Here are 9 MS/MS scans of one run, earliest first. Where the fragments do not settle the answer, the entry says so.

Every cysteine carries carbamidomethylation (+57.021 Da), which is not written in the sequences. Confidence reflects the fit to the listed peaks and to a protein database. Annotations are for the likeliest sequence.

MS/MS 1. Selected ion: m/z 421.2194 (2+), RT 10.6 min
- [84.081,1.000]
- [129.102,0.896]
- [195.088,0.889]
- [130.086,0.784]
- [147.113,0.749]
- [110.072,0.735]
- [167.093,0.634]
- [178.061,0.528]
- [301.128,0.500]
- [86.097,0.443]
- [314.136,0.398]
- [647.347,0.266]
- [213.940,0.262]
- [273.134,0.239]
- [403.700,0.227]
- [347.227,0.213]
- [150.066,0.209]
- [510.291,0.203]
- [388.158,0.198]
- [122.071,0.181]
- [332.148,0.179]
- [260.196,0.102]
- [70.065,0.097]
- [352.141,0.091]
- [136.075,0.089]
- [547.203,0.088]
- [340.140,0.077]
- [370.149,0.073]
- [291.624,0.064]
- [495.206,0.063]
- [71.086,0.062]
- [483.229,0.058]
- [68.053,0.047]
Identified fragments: 147.11 -> y_1 +K, 260.20 -> y_2 +L, 347.23 -> y_3 +S, 510.29 -> y_4 +Y, 647.35 -> y_5 +H, 195.09 -> b_2 +GH, 332.15 -> b_3 +H, 495.21 -> b_4 +Y, 291.62 -> b_5++ +S, 129.10 -> y_1-H2O, 130.09 -> y_1-NH3, 314.14 -> b_3-H2O, 167.09 -> a_2, 273.13 -> internal HY-CO, 301.13 -> internal HY, 370.15 -> internal HYS-H2O, 388.16 -> internal HYS, 84.08 -> immonium K-NH3, 86.10 -> immonium L/I, 110.07 -> immonium H, 136.08 -> immonium Y
Peptide: GHHYSLK - confident
Calculated mass: 840.4242 Da
Share of listed intensity explained: 82%
Cleavages seen: 5 of 6
Protein: Fibrinogen C-terminal domain-containing protein (DPMN_084409, A0A9D3YBR1)
Residues: 339-345

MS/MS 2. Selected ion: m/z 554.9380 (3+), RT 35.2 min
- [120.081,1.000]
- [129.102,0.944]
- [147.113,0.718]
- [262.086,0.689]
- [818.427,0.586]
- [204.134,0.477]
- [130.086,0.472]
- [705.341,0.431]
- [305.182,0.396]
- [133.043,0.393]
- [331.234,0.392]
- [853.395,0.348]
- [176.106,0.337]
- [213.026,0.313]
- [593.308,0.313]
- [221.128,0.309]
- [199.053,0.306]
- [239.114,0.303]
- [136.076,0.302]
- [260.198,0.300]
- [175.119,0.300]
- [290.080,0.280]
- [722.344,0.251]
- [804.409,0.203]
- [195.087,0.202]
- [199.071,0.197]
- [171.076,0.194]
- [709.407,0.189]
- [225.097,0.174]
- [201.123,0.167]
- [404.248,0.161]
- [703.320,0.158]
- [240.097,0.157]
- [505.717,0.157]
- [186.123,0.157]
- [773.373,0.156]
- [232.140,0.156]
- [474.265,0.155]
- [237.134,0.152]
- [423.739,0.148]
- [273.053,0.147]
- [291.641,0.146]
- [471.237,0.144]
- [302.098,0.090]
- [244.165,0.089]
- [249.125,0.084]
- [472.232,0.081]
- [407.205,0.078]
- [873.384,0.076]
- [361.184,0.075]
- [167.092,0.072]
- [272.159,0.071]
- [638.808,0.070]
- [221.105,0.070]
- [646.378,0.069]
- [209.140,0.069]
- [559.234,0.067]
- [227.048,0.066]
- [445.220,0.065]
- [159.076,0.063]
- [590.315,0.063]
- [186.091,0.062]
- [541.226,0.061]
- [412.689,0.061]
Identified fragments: 147.11 -> y_1 +K, 204.13 -> y_2 +G, 305.18 -> y_3 +T, 404.25 -> y_4 +V, 590.32 -> y_6 +AD, 705.34 -> y_7 +D, 804.41 -> y_8 +V, 471.24 -> y_9++ +H, 638.81 -> y_12++ +TFS, 249.13 -> b_2 +FT, 129.10 -> y_1-H2O, 130.09 -> y_1-NH3, 186.12 -> y_2-H2O, 703.32 -> b_6-H2O, 221.13 -> a_2, 302.10 -> internal DAD, 120.08 -> immonium F
Peptide: FTHTFSHVDADVTGK with an M+1 precursor - confident
Calculated mass: 1660.7845 Da
Share of listed intensity explained: 39%
Cleavages seen: 10 of 14
Protein: Uncharacterized protein (DPMN_031694, A0A9D4RJK0)
Residues: 74-88

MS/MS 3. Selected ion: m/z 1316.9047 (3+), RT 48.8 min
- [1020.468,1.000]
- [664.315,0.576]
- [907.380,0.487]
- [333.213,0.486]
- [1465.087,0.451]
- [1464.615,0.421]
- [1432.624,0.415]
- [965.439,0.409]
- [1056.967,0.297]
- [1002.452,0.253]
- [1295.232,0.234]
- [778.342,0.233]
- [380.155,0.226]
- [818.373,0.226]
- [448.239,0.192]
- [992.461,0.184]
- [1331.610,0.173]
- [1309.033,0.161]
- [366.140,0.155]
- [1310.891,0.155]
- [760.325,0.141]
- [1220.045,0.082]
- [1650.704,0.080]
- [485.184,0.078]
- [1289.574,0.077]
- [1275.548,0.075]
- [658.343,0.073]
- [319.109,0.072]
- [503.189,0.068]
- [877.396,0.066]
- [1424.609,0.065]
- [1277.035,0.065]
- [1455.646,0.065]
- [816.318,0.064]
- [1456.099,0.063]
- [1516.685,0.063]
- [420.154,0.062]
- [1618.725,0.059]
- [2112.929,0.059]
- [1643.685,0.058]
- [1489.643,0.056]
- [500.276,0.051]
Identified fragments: 333.21 -> y_3 +SVK, 448.24 -> y_4 +D, 664.32 -> y_6 +SE, 965.44 -> y_9 +SVD, 2112.93 -> y_18, 1056.97 -> y_18++, 1309.03 -> y_23++, 1464.62 -> y_26++ +PVD, 420.15 -> b_4, 778.34 -> b_7 +TKE, 907.38 -> b_8 +E, 1020.47 -> b_9 +I, 1331.61 -> b_12 +PVD, 1516.69 -> b_14 +NA, 1277.04 -> y_23-CH4SO++, 1432.62 -> y_26-CH4SO++, 1456.10 -> y_26-NH3++, 503.19 -> b_5-H2O, 760.33 -> b_7-H2O, 1002.45 -> b_9-H2O, 1295.23 -> precursor-CH4SO+++, 1310.89 -> precursor-NH3+++, 319.11 -> internal TCG
Peptide: TTCGTKEEIPVDNAGM(+15.99)DCSIVQCREDSVDSEDSVK with an M+1 precursor - fairly confident
Calculated mass: 3946.6813 Da
Share of listed intensity explained: 74%
Cleavages seen: 11 of 34
Protein: Uncharacterized protein (DPMN_108189, A0A9D4QKP6)
Residues: 826-860

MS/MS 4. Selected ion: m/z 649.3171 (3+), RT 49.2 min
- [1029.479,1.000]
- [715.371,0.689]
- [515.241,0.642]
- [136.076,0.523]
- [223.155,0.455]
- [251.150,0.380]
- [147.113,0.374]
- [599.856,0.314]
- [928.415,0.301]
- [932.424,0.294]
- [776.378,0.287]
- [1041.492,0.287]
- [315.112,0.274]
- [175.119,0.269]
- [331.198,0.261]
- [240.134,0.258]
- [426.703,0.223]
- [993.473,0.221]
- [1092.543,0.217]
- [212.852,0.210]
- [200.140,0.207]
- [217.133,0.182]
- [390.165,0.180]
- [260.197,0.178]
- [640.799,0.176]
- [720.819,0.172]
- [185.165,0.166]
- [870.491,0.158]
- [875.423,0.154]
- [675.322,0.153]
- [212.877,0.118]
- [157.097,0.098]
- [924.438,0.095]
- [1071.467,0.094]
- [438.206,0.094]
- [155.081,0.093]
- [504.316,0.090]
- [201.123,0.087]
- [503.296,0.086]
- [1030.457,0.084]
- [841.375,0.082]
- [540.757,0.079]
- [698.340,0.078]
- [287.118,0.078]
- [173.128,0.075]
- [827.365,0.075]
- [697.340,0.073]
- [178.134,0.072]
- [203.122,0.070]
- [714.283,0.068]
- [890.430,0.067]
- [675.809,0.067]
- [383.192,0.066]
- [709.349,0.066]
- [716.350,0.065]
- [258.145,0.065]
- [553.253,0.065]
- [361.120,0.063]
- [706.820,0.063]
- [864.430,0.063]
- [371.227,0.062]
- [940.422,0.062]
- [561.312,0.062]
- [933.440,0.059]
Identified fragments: 147.11 -> y_1 +K, 260.20 -> y_2 +I, 504.32 -> y_4 +PF, 864.43 -> y_7 +AEC, 993.47 -> y_8 +E, 1092.54 -> y_9 +V, 251.15 -> b_2 +HL, 426.70 -> b_7++, 540.76 -> b_9++ +VE, 640.80 -> b_11++ +AE, 720.82 -> b_12++ +C, 697.34 -> b_6-H2O, 223.16 -> a_2, 361.12 -> internal AEC, 136.08 -> immonium Y, 698.34 -> b_6-H2O 13C
Peptide: HLAEYTHVEAECPFIK with an M+2 precursor - confident
Calculated mass: 1942.9247 Da
Share of listed intensity explained: 29%
Cleavages seen: 8 of 15
Protein: Asparagine--tRNA ligase, cytoplasmic (DPMN_115453, A0A9D4QSH3)
Residues: 340-355

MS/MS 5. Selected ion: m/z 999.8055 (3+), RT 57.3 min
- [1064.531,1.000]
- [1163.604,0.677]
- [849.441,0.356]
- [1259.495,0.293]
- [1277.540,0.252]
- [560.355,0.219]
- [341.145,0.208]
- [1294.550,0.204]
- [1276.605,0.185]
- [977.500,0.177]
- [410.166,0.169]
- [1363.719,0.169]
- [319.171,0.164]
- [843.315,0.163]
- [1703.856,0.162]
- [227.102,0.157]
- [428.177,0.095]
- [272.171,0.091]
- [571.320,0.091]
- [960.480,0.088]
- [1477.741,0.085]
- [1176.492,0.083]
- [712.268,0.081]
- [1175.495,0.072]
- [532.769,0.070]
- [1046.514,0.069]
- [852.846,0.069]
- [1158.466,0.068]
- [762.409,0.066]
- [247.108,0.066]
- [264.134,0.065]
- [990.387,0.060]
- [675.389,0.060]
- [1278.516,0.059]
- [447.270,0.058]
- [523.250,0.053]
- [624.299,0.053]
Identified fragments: nothing assigned
Peptide: no confident match

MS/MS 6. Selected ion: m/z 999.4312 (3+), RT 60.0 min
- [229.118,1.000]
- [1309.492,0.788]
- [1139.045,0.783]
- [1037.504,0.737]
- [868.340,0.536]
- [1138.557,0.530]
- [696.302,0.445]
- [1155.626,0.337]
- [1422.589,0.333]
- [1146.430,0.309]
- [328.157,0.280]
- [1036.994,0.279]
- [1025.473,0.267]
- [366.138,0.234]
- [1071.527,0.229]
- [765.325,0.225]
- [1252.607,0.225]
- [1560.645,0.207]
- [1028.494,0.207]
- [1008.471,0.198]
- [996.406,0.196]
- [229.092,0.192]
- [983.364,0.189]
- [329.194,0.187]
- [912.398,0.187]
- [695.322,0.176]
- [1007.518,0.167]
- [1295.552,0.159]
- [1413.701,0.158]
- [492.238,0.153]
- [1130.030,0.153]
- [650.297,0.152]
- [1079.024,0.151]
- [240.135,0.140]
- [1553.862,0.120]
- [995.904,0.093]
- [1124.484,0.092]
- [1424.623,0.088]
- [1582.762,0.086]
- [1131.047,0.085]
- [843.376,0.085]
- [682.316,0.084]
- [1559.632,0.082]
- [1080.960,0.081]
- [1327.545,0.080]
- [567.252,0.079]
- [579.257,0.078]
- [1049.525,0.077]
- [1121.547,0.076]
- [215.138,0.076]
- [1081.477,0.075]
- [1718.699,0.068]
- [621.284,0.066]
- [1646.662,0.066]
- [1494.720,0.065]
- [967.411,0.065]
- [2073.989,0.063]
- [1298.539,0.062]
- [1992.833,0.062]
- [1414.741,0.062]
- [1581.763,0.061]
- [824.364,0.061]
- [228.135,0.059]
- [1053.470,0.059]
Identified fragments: 567.25 -> y_4, 696.30 -> y_5 +E, 868.34 -> y_7 +GD, 983.36 -> y_8 +D, 1146.43 -> y_9 +Y, 1309.49 -> y_10 +Y, 1422.59 -> y_11 +I, 1559.63 -> y_12 +H, 1646.66 -> y_13 +S, 967.41 -> y_16++ +SEA, 995.90 -> y_17++ +G, 1080.96 -> y_19++ +GI, 1124.48 -> y_20++ +S, 1298.54 -> y_24++, 229.12 -> b_2 +VE, 228.14 -> internal IGG, 996.41 -> y_17++ 13C, 1560.65 -> y_12 13C
Peptide: VEIGGGSM(+15.99)SGIGSEASHIYYDGDENYDR with an M+2 precursor - confident
Calculated mass: 2993.2621 Da
Share of listed intensity explained: 37%
Cleavages seen: 15 of 27

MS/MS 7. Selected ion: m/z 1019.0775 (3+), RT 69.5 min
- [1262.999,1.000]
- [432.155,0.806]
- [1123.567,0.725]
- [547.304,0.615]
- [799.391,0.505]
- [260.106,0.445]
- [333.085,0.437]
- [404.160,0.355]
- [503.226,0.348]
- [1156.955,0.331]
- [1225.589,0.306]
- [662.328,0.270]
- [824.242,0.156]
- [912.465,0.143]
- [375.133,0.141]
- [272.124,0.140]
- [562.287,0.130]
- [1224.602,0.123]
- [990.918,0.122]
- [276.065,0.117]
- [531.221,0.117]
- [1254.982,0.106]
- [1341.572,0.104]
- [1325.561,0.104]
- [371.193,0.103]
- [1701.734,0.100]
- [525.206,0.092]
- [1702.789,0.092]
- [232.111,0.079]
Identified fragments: 547.30 -> y_4, 662.33 -> y_5 +D, 799.39 -> y_6 +H, 912.47 -> y_7 +I, 1123.57 -> y_9 +PN, 562.29 -> y_9++, 1224.60 -> y_10 +T, 1701.73 -> y_14, 990.92 -> y_17++ +AAD(+21.98), 1156.96 -> y_20++ +CGD, 1263.00 -> y_22++ +PD, 260.11 -> b_2 +VC, 375.13 -> b_3 +D, 432.16 -> b_4 +G, 531.22 -> b_5 +V, 232.11 -> a_2, 404.16 -> a_4, 503.23 -> a_5, 272.12 -> internal DGV, 276.07 -> internal CD, 333.09 -> internal CDG
Peptide: VCDGVPDCGDAADEMGCTPNIHDLMQR with a sodium ion in place of a proton (+21.982 Da) (unlocalised) - fairly confident

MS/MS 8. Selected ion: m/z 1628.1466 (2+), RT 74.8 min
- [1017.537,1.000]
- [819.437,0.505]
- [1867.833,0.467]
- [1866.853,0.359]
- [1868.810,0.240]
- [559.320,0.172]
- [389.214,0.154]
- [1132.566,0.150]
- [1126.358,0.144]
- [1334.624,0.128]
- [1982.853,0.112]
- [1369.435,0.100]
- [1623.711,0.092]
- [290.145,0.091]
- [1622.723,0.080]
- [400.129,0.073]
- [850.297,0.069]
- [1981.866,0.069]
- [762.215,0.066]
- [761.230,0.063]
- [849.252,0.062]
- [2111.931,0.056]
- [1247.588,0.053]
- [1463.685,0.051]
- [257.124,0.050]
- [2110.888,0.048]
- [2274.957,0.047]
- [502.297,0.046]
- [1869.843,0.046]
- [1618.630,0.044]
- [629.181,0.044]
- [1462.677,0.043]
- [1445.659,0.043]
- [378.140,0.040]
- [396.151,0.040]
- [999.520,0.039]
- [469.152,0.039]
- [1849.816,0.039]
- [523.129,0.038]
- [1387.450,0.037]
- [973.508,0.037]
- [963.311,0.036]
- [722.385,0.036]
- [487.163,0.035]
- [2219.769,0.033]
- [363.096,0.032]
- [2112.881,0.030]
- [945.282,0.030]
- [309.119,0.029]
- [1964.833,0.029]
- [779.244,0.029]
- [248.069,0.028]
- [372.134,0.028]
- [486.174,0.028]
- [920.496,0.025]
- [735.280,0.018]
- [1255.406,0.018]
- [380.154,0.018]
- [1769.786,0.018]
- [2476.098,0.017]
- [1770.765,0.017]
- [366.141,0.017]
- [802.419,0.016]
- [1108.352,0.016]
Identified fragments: 290.15 -> y_2 +DR, 389.21 -> y_3 +V, 502.30 -> y_4 +I, 559.32 -> y_5 +G, 722.39 -> y_6 +Y, 819.44 -> y_7 +P, 920.50 -> y_8 +T, 1017.54 -> y_9 +P, 1132.57 -> y_10 +D, 1247.59 -> y_11 +D, 1334.62 -> y_12 +S, 1462.68 -> y_13 +Q, 1622.72 -> y_14 +C, 1769.79 -> y_15 +F, 1866.85 -> y_16 +P, 1981.87 -> y_17 +D, 2110.89 -> y_18 +E, 257.12 -> b_3 +QGA, 779.24 -> b_7, 1387.45 -> b_12, 802.42 -> y_7-NH3, 999.52 -> y_9-H2O, 1445.66 -> y_13-NH3, 1849.82 -> y_16-NH3, 1964.83 -> y_17-NH3, 400.13 -> b_4-NH3, 486.17 -> b_5-H2O, 487.16 -> b_5-NH3, 761.23 -> b_7-H2O, 762.22 -> b_7-NH3, 849.25 -> b_8-NH3, 1126.36 -> b_10-NH3, 1255.41 -> b_11-NH3, 1369.44 -> b_12-H2O, 1618.63 -> precursor-NH3++, 248.07 -> internal CS, 363.10 -> internal SCD, 523.13 -> internal CSCD, 735.28 -> internal PFCQSD, 1463.69 -> y_13 13C, 1982.85 -> y_17 13C
Peptide: QGACSCDSNYEDPFCQSDDPTPYGIVDR with an M+2 precursor - confident
Calculated mass: 3252.2707 Da
Share of listed intensity explained: 74%
Cleavages seen: 19 of 27
Protein: Reelin (DPMN_131701, A0A9D4FR46)
Residues: 221-248

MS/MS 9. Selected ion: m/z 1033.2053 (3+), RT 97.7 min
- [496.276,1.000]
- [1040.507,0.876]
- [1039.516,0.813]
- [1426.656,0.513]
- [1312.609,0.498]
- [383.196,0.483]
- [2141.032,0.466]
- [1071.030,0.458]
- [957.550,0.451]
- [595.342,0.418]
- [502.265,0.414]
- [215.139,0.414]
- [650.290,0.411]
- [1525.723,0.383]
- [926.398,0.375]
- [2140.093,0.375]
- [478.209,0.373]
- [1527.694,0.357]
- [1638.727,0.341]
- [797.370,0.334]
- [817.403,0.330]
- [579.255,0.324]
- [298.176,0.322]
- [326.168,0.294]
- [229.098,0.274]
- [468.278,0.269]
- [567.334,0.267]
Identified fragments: 478.21 -> y_4, 579.26 -> y_5 +T, 650.29 -> y_6 +A, 797.37 -> y_7 +F, 926.40 -> y_8 +E, 1312.61 -> y_11 +SWI, 1426.66 -> y_12 +N, 1525.72 -> y_13 +V, 2140.09 -> y_18, 957.55 -> b_9, 383.20 -> internal PIDG, 496.28 -> internal PIDGL, 502.27 -> internal PFKE, 595.34 -> internal PIDGLV
Peptide: AYKPIDGLVPFKEIVNSWIEFATSEDK with an M+1 precursor - fairly confident
Calculated mass: 3095.5856 Da
Share of listed intensity explained: 54%
Cleavages seen: 9 of 26
Protein: EF-hand domain-containing protein (DPMN_065613, A0A9D3YSH6)
Residues: 140-166

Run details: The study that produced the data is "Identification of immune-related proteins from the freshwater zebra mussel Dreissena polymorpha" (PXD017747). The origin of the sample is Dreissena polymorpha. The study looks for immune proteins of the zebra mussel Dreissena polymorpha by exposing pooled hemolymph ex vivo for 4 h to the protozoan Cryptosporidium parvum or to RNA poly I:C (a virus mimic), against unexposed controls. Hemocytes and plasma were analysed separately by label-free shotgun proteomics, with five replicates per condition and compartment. Proteolytic enzyme: trypsin. The peptides were measured on Q Exactive HF.